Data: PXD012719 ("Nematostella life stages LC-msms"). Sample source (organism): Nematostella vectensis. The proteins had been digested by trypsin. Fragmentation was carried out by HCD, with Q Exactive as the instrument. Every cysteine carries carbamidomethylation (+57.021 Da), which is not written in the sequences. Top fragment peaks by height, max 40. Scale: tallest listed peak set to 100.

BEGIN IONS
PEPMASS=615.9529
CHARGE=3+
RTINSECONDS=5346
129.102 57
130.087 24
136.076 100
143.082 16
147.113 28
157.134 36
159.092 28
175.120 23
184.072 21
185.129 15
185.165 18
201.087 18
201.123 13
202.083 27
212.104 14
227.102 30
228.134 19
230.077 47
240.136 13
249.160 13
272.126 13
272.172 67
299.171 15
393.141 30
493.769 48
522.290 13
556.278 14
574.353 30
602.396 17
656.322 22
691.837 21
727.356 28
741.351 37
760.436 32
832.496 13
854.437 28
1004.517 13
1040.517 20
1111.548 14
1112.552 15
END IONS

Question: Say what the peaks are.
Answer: y1 = 147.113, y6 = 741.351, y7 = 854.437, y8 = 1040.517, y9 = 1111.548, y9(2+) = 556.278, y11(2+) = 656.322, y12(2+) = 691.837, y13(2+) = 727.356, b2 = 230.077, b3 = 393.141, y1-H2O = 129.102, y1-NH3 = 130.087, a2 = 202.083, int AA = 143.082, int AE = 201.087, int AAE = 272.126, Imm-Y = 136.076, Imm-W = 159.092, y9 isotope = 1112.552

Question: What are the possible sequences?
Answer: NDYAAAEAWLHEQAEK
ID confidence: very strong, 99%

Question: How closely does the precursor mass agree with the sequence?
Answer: Compared with the calculated m/z (615.9516), the error amounts to +2.1 ppm.